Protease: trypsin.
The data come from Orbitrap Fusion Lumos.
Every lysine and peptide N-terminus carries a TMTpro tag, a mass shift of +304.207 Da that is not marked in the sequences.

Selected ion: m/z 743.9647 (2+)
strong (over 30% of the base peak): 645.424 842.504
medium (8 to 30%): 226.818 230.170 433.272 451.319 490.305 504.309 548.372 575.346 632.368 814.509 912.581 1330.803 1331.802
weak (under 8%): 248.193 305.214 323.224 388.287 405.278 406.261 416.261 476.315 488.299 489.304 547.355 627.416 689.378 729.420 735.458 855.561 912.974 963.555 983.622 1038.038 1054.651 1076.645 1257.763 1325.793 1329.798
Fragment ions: 305.214 -> whole tag | 405.278 -> a1 | 433.272 -> b1 | 451.319 -> y1 | 476.315 -> a2 | 504.309 -> b2 | 547.355 -> a3 | 548.372 -> y2 | 575.346 -> b3 | 627.416 -> y3-H2O | 632.368 -> b4 | 645.424 -> y3 | 729.420 -> b5 | 814.509 -> a6 | 842.504 -> b6 | 855.561 -> y5 | 912.581 -> y6 | 983.622 -> y7 | 1054.651 -> y8
Call: QAAGPLPPK
Chance of being right: 99%
Modified residues: only the fixed ones
Formula: C56[13C]14H117N13[15N]4O17
Precursor mass error: -1.1 ppm
Share of listed intensity explained: 73%
Observed mass: 1485.915 Da